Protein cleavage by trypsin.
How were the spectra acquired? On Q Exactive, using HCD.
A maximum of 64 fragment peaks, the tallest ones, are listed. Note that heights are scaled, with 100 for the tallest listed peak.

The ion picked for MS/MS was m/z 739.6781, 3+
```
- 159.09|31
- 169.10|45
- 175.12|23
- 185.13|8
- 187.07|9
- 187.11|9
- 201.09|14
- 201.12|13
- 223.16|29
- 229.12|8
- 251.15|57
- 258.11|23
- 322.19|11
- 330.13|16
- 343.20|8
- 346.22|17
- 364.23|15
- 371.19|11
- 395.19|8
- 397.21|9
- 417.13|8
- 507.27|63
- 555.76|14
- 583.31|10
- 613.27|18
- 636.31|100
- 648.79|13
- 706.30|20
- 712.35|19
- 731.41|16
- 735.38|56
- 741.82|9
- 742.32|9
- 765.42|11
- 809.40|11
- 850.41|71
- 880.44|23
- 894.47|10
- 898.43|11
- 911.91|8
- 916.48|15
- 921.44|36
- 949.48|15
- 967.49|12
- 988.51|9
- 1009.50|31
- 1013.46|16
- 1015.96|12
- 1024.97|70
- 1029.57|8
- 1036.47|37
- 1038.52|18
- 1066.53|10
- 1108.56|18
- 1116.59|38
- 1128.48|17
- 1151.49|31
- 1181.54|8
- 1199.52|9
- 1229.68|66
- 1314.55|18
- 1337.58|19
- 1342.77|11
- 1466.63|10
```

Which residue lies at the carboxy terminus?
Arginine, symbol R.

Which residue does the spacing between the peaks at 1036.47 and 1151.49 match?
The observed gap, 115.02, agrees with the residue mass of aspartate (D), 115.03.

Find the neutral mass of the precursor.
Mass (neutral) 2216.012 Da, computed as (m/z − 1.00728) × 3.

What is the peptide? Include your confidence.
APPEKDLEWDDADVEGQFR
Posterior probability: 0.99
Competing matches: nothing close

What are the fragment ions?
175.12 is y1+ | 322.19 is y2+ | 507.27 is y4+ | 636.31 is y5+ | 735.38 is y6+ | 850.41 is y7+ | 921.44 is y8+ | 1036.47 is y9+ | 1151.49 is y10+ | 1337.58 is y11+ | 1466.63 is y12+ | 911.91 is y15++ | 1024.97 is y17++ | 169.10 is b2+ | 395.19 is b4+ | 880.44 is b8+ | 1066.53 is b9+ | 1181.54 is b10+ | 648.79 is b11++ | 741.82 is b13++ | 1015.96 is y17-H2O++ | 1038.52 is a9+ | 187.07 is int. DA | 201.12 is int. DL-CO | 229.12 is int. DL | 583.31 is int. PEKDL | 712.35 is int. PEKDLE | 159.09 is Imm-W | 742.32 is b13++ 13C

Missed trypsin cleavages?
The missed-cleavage count is 1, with no cut after K5.